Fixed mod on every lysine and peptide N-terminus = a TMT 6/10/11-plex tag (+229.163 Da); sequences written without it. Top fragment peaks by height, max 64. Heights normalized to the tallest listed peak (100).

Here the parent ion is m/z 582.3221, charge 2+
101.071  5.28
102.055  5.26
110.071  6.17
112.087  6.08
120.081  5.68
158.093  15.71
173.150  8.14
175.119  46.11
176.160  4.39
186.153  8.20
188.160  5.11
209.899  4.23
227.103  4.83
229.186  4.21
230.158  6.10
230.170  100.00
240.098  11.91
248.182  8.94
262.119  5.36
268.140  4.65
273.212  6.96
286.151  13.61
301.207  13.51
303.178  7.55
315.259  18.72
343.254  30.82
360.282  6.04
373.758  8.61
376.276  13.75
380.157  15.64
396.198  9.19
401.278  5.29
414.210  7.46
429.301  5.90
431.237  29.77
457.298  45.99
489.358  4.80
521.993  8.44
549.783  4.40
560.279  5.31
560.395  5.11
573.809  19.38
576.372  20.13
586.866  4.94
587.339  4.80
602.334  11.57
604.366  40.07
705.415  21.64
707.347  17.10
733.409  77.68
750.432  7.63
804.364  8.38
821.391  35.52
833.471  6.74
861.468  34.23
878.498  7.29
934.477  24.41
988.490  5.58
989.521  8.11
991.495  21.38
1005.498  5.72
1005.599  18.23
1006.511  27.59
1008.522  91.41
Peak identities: intact tag (230.170), b4 (733.409), y1 (175.119), b2 (457.298), b3 (604.366), y6 (821.391), b5 (861.468), b1 (343.254), y3 (431.237), a4 (705.415), a3 (576.372), precursor-NH3²⁺ (573.809), a1 (315.259), y5 (707.347), y1-NH3 (158.093), y2-NH3 (286.151), y6-NH3 (804.364), b6 (989.521), y2 (303.178), y3-NH3 (414.210), a5 (833.471), Imm-R-NH3 (112.087), a2 (429.301), Imm-F (120.081), internal-NF (262.119), y4 (560.279), Imm-Q (101.071), Imm-E (102.055), b3-NH3 (587.339)
Leading candidate: LNFEQQR
Confidence in the match: 0.99
Modified residues: only the fixed ones
Molecular formula: C48[13C]4H83N14[15N]O15
Mass error: -0.1 ppm
Share of listed intensity explained: 62%
Backbone bonds with an ion: 6 of 6
From protein: Cell cycle progression 1 (CCPG1, A0A8C0NCQ9)
Organism: Canis lupus
Observed mass: 1162.630 Da
Residues the ladder does not order: none

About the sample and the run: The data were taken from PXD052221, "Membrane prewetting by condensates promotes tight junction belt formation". The sample was prepared from Canis lupus familiaris. Sample details: strain: MDCK-II. The protease used was trypsin. Acquisition instrument: Orbitrap Fusion Lumos.